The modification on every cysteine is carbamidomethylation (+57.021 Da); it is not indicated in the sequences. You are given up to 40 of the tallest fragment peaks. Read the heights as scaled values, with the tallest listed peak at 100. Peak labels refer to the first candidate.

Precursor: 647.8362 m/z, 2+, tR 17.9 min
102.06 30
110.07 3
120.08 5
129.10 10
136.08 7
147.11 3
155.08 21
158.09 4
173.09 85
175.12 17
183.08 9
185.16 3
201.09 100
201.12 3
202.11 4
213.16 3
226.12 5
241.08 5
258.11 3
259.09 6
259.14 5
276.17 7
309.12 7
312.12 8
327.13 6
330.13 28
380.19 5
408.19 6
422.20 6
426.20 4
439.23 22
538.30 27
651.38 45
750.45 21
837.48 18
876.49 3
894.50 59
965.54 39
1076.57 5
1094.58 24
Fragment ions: 102.06 = imm E, 136.08 = imm Y, 158.09 = y1-NH3, 173.09 = a2, 175.12 = y1, 183.08 = b2-H2O, 185.16 = int VI-CO, 201.09 = b2, 213.16 = int VI, 241.08 = int EE-H2O, 258.11 = int EAG, 259.09 = int EE, 259.14 = y2-NH3, 276.17 = y2, 312.12 = b3-H2O, 330.13 = b3, 422.20 = y3-NH3, 439.23 = y3, 538.30 = y4, 651.38 = y5, 750.45 = y6, 837.48 = y7, 876.49 = y8-H2O, 894.50 = y8, 965.54 = y9, 1076.57 = y10-H2O, 1094.58 = y10
Proposed sequence: AEEAGSVIVYTR (confident)
Elemental formula: C56H91N15O20; Precursor error: +1.1 ppm; Protein: nicotinamidase (pncA, B5Y7K7); Measured neutral mass: 1293.658 Da; Residues whose order the peaks leave open: A1-E2

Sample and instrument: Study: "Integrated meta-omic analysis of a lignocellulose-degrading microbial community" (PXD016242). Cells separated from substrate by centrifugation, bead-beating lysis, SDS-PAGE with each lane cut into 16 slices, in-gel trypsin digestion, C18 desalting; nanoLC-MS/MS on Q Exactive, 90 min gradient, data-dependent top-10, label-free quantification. Sample conditions: organism: SEM1b microbial consortium (Ruminiclostridium thermocellum, Coprothermobacter proteolyticus, Methanothermobacter thermautotrophicus and others); material: cells from culture; medium: spruce cellulose medium; time: 13 h. The protein sample was treated with trypsin for digestion. Measured on Q Exactive (HCD).